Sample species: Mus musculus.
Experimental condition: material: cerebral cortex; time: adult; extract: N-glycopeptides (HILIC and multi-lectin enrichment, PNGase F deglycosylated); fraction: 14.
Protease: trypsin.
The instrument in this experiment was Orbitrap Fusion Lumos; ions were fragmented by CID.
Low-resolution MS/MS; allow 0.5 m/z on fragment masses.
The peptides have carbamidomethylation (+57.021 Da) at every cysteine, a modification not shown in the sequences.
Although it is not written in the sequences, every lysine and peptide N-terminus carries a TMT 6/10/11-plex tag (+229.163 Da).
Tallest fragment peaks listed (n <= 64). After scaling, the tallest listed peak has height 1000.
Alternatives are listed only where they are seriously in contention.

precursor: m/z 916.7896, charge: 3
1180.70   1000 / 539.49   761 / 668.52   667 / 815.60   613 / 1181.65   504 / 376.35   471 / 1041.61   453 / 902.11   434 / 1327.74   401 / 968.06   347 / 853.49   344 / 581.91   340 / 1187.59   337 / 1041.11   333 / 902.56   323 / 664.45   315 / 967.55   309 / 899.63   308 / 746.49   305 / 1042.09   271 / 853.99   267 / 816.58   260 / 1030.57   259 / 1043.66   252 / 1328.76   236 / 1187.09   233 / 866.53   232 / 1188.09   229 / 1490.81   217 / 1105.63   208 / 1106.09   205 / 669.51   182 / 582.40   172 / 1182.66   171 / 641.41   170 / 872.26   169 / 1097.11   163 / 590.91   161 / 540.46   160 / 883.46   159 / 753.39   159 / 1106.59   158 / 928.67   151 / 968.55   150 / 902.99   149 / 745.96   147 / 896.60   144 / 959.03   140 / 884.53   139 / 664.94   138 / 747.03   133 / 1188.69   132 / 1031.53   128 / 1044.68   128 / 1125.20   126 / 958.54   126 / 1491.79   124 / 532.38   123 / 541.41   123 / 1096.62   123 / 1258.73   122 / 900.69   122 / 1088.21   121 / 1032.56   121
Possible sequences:
1. N(+0.98)CTFINTVFYNTDLFEYK - 0.95
PTMs: deamidation on N1
Chemical formula: C122[13C]8H188N24[15N]2O37S
Error: -3.2 ppm
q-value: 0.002
From protein: Synaptic vesicle glycoprotein 2A (Sv2a, Q9JIS5)
Peak assignments:
1180.70   1000 (b8) / 539.49   761 (y2) / 668.52   667 (y3) / 815.60   613 (y4) / 1181.65   504 (b8 iso1) / 376.35   471 (y1) / 1041.61   453 (n/a) / 902.11   434 (b13-H2O^2) / 1327.74   401 (b9) / 968.06   347 (n/a) / 853.49   344 (b12^2) / 581.91   340 (n/a) / 1187.59   337 (n/a) / 1041.11   333 (b15^2) / 902.56   323 (n/a) / 664.45   315 (b9^2) / 967.55   309 (b14^2) / 899.63   308 (n/a) / 746.49   305 (n/a) / 1042.09   271 (n/a) / 853.99   267 (n/a) / 816.58   260 (y4 iso1) / 1030.57   259 (n/a) / 1043.66   252 (y6) / 1328.76   236 (b9 iso1) / 1187.09   233 (b17^2) / 866.53   232 (b5) / 1188.09   229 (n/a) / 1490.81   217 (b10) / 1105.63   208 (b16^2) / 1106.09   205 (n/a) / 669.51   182 (y3 iso1) / 582.40   172 (n/a) / 1182.66   171 (n/a) / 641.41   170 (n/a) / 872.26   169 (n/a) / 1097.11   163 (n/a) / 590.91   161 (n/a) / 540.46   160 (y2 iso1) / 883.46   159 (n/a) / 753.39   159 (b4) / 1106.59   158 (n/a) / 928.67   151 (y5) / 968.55   150 (n/a) / 902.99   149 (n/a) / 745.96   147 (b10^2) / 896.60   144 (n/a) / 959.03   140 (n/a) / 884.53   139 (n/a) / 664.94   138 (n/a) / 747.03   133 (n/a) / 1188.69   132 (n/a) / 1031.53   128 (n/a) / 1044.68   128 (y6 iso1) / 1125.20   126 (n/a) / 958.54   126 (b14-H2O^2) / 1491.79   124 (b10 iso1) / 532.38   123 (n/a) / 541.41   123 (n/a) / 1096.62   123 (b16-H2O^2) / 1258.73   122 (y8) / 900.69   122 (n/a) / 1088.21   121 (n/a) / 1032.56   121 (n/a)